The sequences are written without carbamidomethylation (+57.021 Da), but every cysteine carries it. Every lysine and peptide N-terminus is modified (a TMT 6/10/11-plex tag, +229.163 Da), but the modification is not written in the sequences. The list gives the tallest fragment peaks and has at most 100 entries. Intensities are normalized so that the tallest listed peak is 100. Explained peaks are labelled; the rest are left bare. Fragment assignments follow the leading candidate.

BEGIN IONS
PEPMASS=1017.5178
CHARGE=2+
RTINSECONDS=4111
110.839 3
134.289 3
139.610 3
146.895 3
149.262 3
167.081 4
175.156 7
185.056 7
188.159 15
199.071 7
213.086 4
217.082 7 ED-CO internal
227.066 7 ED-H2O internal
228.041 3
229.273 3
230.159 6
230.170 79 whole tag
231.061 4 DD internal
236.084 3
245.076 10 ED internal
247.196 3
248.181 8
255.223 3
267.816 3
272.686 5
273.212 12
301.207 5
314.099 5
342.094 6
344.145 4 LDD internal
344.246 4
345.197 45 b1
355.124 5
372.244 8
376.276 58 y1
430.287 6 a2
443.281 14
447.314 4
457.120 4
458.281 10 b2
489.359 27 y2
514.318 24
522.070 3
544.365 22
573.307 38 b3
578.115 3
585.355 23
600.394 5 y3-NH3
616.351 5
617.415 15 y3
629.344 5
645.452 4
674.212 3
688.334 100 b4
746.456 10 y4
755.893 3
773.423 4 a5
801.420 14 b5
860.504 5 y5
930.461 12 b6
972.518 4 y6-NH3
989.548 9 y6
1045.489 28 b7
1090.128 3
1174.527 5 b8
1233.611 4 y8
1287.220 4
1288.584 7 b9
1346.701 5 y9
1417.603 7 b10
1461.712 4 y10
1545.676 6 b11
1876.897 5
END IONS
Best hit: DLDDIEDENEQLK
Probability: 99%
Modifications: only the fixed ones | Monoisotopic mass: 2033.0206 Da | Mass error: +0.2 ppm | Backbone bonds with an ion: 12 of 12 | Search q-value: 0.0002 | Source protein: PRKC apoptosis WT1 regulator protein (PAWR, Q96IZ0) | Residues: 313-325 | Measured neutral mass: 2033.021 Da | Residues the ladder does not order: none

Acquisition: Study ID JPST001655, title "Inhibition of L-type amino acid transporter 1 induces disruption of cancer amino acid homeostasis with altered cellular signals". The sample was obtained from Homo sapiens. Sample conditions: material: biliary tract cancer cells; strain: KKU-100; time: 30 min; extract: Fe(III)-IMAC phosphopeptide enrichment. The proteins were cleaved with trypsin. Note that the instrument was Q Exactive.